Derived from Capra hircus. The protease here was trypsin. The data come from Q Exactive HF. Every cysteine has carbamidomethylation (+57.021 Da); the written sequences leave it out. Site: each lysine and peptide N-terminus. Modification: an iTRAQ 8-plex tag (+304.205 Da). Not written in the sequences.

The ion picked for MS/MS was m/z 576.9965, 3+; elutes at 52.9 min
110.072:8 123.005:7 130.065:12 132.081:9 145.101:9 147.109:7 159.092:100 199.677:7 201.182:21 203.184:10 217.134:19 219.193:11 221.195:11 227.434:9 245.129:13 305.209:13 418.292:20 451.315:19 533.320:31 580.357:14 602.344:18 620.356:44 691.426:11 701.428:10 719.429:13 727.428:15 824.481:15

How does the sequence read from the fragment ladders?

From precursor m/z 576.9965 and charge 3+, the neutral mass comes to 1727.968 Da.

y series (read from the C-terminus; start 19.018, water plus a proton):
y1 451.315: +432.297 = K(+304.21)
y2 580.357: +129.042 = E
y3 727.428: +147.071 = F
y4 824.481: +97.053 = P
From the end of the y ladder to the whole peptide (MH+): 904.49 = a gap (residues unknown)

Here is the b series, read from the N-terminus and starting from a proton (1.007):
b1 418.292: +417.285 = L/I with the terminal +304.21
b2 533.320: +115.028 = D
b3 620.356: +87.036 = S
b4 719.429: +99.073 = V

Joining the ladders at b 719.429 and y 824.481: 186.07 = W

So the match is IDSVWPFEK, and its mass works out to 1727.971 Da. These steps cannot tell L from I.

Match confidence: 0.99
What each peak is:
159.092  W immonium
217.134  internal PF-CO
245.129  internal PF
305.209  tag ion
418.292  b(1)
451.315  y(1)
533.320  b(2)
580.357  y(2)
602.344  b(3)-H2O
620.356  b(3)
691.426  a(4)
719.429  b(4)
727.428  y(3)
824.481  y(4)